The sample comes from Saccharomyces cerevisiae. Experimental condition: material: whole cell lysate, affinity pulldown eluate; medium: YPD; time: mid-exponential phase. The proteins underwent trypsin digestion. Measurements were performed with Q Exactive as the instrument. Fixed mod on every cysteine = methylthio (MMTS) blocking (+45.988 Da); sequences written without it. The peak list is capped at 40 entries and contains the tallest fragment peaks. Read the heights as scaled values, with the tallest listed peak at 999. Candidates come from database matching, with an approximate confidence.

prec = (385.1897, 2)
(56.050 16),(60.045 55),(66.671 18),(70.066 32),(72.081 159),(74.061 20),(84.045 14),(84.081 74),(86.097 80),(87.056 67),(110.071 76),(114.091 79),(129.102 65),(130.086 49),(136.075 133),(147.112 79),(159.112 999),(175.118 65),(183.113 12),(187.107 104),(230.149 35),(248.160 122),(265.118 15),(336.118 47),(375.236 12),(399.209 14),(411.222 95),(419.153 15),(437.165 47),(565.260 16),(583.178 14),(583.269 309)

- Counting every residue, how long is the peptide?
  Length: 7 residues.

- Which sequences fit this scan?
  * SVGDYTK: secure

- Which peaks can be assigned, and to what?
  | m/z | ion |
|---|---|
| 60.05 | a1 |
| 72.08 | immonium V |
| 74.06 | immonium T |
| 84.08 | immonium K-NH3 |
| 129.10 | y1-H2O |
| 130.09 | y1-NH3 |
| 136.08 | immonium Y |
| 147.11 | y1 |
| 159.11 | a2 |
| 187.11 | b2 |
| 230.15 | y2-H2O |
| 248.16 | y2 |
| 265.12 | internal YT |
| 336.12 | internal GDY |
| 411.22 | y3 |
| 437.17 | internal GDYT |
| 565.26 | y5-H2O |
| 583.27 | y5 |

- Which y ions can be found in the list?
  y1, y2, y3 and y5.